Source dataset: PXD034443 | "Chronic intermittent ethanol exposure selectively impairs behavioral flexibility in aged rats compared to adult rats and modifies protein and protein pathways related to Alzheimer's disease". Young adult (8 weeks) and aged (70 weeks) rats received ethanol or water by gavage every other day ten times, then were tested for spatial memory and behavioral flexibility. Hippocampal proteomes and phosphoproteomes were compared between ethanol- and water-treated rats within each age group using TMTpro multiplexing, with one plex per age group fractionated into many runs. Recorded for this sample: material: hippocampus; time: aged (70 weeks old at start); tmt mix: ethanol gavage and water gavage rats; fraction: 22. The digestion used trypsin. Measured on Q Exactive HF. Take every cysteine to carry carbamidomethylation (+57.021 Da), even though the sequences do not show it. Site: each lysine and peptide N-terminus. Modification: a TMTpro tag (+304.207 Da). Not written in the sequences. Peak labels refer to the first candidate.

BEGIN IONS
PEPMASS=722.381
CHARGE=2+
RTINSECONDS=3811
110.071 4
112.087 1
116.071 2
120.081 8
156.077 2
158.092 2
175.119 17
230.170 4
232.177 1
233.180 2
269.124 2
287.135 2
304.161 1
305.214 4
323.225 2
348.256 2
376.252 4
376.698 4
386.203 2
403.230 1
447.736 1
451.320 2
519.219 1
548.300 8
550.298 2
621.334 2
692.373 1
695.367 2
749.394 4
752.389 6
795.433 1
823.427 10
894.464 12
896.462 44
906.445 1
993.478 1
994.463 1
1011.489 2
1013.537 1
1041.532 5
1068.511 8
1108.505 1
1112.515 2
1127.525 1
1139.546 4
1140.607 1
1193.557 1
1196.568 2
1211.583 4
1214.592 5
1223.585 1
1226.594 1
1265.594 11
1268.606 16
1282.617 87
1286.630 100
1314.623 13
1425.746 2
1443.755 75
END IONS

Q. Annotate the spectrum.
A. y1 at 175.119, y2 at 304.161, y3 at 403.230, y4 at 550.298, y5 at 621.334, y6 at 692.373, y7 at 749.394, y8 at 896.462, y9 at 1011.489, y10 at 1068.511, b1 at 376.252, b3 at 548.300, b4 at 695.367, b5 at 752.389, b6 at 823.427, b7 at 894.464, b8 at 1041.532, b9 at 1140.607, y1-NH3 at 158.092, y2-NH3 at 287.135, y3-NH3 at 386.203, y9-H2O at 993.478, y9-NH3 at 994.463, a1 at 348.256, a6 at 795.433, a8 at 1013.537, precursor at 1443.755, immonium R-NH3 at 112.087, immonium F at 120.081, intact tag at 305.214

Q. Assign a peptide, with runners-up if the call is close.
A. AGDFGAAFVER
Confidence: very strong
Competing matches: none close

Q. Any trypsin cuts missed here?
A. Missed cleavages: none.

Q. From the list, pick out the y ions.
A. y1, y2, y3, y4, y5, y6, y7, y8, y9 and y10.

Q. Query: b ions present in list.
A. b1, b3, b4, b5, b6, b7, b8 and b9.